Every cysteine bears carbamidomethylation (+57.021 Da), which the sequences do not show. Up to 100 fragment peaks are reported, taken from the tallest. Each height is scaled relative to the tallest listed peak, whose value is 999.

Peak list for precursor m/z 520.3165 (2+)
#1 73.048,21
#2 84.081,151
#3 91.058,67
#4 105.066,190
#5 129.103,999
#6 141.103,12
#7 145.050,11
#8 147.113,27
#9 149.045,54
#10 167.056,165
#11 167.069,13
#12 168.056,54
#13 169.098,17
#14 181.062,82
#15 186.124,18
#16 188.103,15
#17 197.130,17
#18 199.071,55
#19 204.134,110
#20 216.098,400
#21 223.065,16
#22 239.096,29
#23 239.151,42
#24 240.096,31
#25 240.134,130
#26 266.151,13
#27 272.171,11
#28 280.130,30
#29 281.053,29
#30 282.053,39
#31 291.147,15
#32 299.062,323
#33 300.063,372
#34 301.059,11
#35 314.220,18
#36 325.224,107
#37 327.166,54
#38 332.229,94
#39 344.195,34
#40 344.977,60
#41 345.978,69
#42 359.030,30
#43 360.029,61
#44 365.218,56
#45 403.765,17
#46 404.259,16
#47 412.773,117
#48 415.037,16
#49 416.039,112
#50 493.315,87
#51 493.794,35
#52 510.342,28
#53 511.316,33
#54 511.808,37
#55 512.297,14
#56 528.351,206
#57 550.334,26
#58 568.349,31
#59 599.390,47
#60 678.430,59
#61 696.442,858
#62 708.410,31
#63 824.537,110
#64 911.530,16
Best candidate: SQKPAPVKGK - near certain
Mods: none; Chemical formula: C46H82N14O13; Intensity explained: 61%; Order not fixed by the main ion series: S1-Q2, P6-V7
Interpreted peaks: 84.08 [immonium K-NH3], 129.10 [y1-H2O], 147.11 [y1], 186.12 [y2-H2O], 188.10 [a2], 199.07 [b2-NH3], 204.13 [y2], 216.10 [b2], 266.15 [int(PAP)], 314.22 [y3-H2O], 325.22 [int(PVK)], 327.17 [b3-NH3], 332.23 [y3], 344.20 [b3], 365.22 [int(PAPV)], 404.26 [y8-NH3++], 412.77 [y8++], 493.32 [int(PAPVK)], 511.32 [precursor-H2O++], 511.81 [precursor-NH3++], 528.35 [y5], 550.33 [int(PAPVKG)], 599.39 [y6], 696.44 [y7], 708.41 [b7], 824.54 [y8]

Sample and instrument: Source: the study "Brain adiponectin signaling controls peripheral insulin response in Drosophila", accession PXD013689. organism=Drosophila melanogaster. Sample details: material: whole larvae lysate; extract: anti-Myc immunoprecipitation. Protein digestion was performed with trypsin. The mass spectrometer used for acquisition was Q Exactive.